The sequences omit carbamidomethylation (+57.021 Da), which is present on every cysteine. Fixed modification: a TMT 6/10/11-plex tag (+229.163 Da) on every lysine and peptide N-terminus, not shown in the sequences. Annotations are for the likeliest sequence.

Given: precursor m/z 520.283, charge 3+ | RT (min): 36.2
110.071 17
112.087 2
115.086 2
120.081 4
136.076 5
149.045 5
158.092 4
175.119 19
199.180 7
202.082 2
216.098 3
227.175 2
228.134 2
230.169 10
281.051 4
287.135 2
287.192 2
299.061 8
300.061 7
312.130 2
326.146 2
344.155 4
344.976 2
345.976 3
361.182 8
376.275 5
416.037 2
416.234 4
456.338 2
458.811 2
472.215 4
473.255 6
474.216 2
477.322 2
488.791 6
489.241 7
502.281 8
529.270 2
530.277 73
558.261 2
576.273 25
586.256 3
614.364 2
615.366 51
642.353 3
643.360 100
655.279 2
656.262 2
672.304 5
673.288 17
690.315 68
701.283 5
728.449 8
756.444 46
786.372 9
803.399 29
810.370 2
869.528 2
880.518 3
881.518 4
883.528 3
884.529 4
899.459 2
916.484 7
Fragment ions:
* 175.119 = y1 +R
* 361.182 = y3 +GE
* 489.241 = y4 +Q
* 576.273 = y5 +S
* 690.315 = y6 +N
* 803.399 = y7 +I
* 916.484 = y8 +L
* 287.192 = b1 +G
* 416.234 = b2 +E
* 473.255 = b3 +G
* 530.277 = b4 +G
* 643.360 = b5 +I
* 756.444 = b6 +L
* 869.528 = b7 +I
* 158.092 = y1-17
* 287.135 = y2-17
* 344.155 = y3-17
* 472.215 = y4-17
* 558.261 = y5-18
* 672.304 = y6-18
* 673.288 = y6-17
* 786.372 = y7-17
* 899.459 = y8-17
* 502.281 = a4
* 615.366 = a5
* 728.449 = a6
* 199.180 = int IL-28
* 202.082 = int NS
* 216.098 = int SQ
* 227.175 = int IL
* 228.134 = int IN
* 112.087 = imm. R-17
* 230.169 = cleaved tag
ID: GEGGILINSQGER (99%)
PTMs: only the fixed ones
Molecular formula: C62[13C]4H112N19[15N]O23
Theoretical neutral mass: 1557.8314 Da
Backbone bonds with an ion: 11 of 12
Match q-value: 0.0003
From protein: Succinate dehydrogenase [ubiquinone] flavoprotein subunit, mitochondrial (Sdha, Q8K2B3)
Taxon: Mus musculus
Precursor neutral mass: 1557.827 Da
Order not fixed by the main ion series: G11-E12

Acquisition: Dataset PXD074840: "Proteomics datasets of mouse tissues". The sample under study is from Mus musculus. Conditions of this sample: strain: C57BL/6N; sex: male and female mixed in TMT set. The protease here was trypsin. Instrument: Orbitrap Exploris 240; fragmentation: HCD.